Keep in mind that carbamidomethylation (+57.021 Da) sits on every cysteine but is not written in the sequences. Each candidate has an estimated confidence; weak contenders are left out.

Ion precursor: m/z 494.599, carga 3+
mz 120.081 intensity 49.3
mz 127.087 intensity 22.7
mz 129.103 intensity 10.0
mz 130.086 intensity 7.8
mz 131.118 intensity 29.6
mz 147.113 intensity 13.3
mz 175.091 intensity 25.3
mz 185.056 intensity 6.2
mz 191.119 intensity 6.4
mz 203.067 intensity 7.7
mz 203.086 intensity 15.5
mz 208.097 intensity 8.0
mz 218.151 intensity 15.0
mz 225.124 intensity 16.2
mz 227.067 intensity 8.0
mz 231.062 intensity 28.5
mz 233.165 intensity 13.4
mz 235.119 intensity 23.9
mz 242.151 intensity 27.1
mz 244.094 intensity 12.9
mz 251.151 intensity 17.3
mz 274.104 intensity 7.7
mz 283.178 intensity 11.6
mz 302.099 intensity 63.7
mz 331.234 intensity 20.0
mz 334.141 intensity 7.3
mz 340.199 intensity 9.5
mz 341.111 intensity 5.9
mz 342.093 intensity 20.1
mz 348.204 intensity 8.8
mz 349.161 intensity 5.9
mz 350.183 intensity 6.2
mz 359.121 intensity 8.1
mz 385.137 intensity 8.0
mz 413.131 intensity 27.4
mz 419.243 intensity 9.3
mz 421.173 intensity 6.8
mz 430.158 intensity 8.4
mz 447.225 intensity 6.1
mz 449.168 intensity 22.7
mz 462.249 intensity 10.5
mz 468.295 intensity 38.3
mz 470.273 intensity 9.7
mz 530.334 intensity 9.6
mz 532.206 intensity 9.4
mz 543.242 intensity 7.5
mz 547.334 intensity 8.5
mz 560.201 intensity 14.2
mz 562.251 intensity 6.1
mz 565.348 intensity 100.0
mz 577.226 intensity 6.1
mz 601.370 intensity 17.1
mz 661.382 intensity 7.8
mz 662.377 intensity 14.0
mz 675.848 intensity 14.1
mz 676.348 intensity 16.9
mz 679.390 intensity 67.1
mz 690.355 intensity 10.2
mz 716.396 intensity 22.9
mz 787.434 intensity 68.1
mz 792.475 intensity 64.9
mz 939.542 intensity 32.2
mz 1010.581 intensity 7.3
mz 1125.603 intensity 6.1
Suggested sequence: IQDDAFINPHLAK
Estimated confidence: firm
Modifications: none | Cleavages seen: 11 of 12 | Protein's organism: Homo sapiens | Stretches of unproven order: I1-Q2
Assignments:
- 147.113: y1
- 218.151: y2
- 331.234: y3
- 468.295: y4
- 565.348: y5
- 283.178: y5++
- 679.390: y6
- 340.199: y6++
- 792.475: y7
- 939.542: y8
- 470.273: y8++
- 1010.581: y9
- 1125.603: y10
- 242.151: b2
- 543.242: b5
- 129.103: y1-H2O
- 130.086: y1-NH3
- 675.848: y12-H2O++
- 225.124: b2-NH3
- 203.067: internal DD-CO
- 231.062: internal DD
- 235.119: internal PH
- 244.094: internal QD
- 251.151: internal HL
- 302.099: internal DDA
- 334.141: internal DAF
- 348.204: internal PHL
- 349.161: internal NPH
- 359.121: internal QDD
- 419.243: internal PHLA
- 430.158: internal QDDA
- 447.225: internal DAFI
- 449.168: internal DDAF
- 462.249: internal INPH
- 120.081: imm. F
- 676.348: y12-H2O++ 13C

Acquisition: The material is from Homo sapiens. Fragmentation used: HCD.